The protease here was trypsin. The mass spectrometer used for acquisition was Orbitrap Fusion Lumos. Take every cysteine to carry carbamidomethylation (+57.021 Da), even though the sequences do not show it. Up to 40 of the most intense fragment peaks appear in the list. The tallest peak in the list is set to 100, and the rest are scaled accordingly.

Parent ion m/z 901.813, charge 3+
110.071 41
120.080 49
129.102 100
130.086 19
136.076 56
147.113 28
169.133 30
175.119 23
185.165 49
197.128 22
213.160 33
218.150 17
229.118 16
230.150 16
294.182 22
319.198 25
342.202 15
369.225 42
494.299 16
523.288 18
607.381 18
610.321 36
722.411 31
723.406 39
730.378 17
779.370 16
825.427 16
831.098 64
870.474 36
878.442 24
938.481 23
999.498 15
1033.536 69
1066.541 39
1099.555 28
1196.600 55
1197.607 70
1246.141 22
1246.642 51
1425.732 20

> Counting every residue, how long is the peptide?
Length: 24 residues.

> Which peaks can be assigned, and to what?
120.08  F immonium
129.10  y1-H2O
130.09  y1-NH3
136.08  Y immonium
147.11  y1
169.13  internal PV-CO
185.17  a2
197.13  internal PV
213.16  b2
218.15  y2
229.12  internal LD
230.15  internal TK
294.18  internal PPV
319.20  y3
342.20  internal ILD
494.30  internal PPVSI
523.29  y5
607.38  internal PPVSIL
610.32  y6
723.41  y7
831.10  y22 3+
870.47  y8
999.50  y17 2+
1033.54  y9
1099.56  y19 2+
1196.60  y10
1197.61  y21 2+
1246.14  y22 2+
1246.64  y22 2+ 13C
1425.73  y12

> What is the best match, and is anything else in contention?
VLPPVSILDSEQTKYYFLSGFTAK (confidence 99%)